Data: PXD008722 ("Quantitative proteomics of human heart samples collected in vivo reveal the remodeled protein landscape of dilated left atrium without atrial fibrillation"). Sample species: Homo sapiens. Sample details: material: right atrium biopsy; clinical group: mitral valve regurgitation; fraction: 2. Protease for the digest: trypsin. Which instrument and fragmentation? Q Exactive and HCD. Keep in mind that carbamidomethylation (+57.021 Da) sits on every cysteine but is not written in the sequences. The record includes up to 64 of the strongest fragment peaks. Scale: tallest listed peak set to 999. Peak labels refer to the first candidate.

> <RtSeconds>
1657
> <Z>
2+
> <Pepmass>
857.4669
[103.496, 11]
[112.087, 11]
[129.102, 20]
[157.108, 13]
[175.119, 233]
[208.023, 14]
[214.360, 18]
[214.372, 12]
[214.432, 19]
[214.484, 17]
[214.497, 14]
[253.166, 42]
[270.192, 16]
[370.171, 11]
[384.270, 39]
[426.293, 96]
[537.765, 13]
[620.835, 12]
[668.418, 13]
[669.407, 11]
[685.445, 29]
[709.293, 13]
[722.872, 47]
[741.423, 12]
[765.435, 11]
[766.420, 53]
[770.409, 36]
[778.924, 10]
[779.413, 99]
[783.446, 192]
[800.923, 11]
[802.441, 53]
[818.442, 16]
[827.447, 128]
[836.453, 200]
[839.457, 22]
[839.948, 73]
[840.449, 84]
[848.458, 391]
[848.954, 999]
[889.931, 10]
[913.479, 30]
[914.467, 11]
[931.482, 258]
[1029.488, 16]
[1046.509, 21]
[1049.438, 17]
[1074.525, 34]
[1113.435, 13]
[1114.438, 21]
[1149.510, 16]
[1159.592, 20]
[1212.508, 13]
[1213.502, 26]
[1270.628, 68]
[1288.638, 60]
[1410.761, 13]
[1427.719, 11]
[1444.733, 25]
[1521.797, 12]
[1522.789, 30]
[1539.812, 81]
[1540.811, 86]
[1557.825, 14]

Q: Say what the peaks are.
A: 175.119 [y1], 802.441 [y7], 931.482 [y8], 1046.509 [y9], 1159.592 [y10], 1288.638 [y11], 1444.733 [y12], 722.872 [y12++], 800.923 [y13++], 270.192 [b2], 426.293 [b3], 668.418 [b5], 783.446 [b6], 620.835 [b10++], 1410.761 [b12], 1539.812 [b13], 770.409 [b13++], 157.108 [y1-H2O], 913.479 [y8-H2O], 1029.488 [y9-NH3], 1270.628 [y11-H2O], 1427.719 [y12-NH3], 253.166 [b2-NH3], 765.435 [b6-H2O], 766.420 [b6-NH3], 1521.797 [b13-H2O], 1522.789 [b13-NH3], 848.458 [prec-H2O++], 848.954 [prec-NH3++], 112.087 [immonium R-NH3], 1540.811 [b13 13C]

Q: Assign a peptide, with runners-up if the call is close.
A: LRRELDESLQVAER 0.99

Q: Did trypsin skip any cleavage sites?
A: 2, namely after R2 and R3.

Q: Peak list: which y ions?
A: y1, y7, y8, y9, y10, y11, y12 and y13.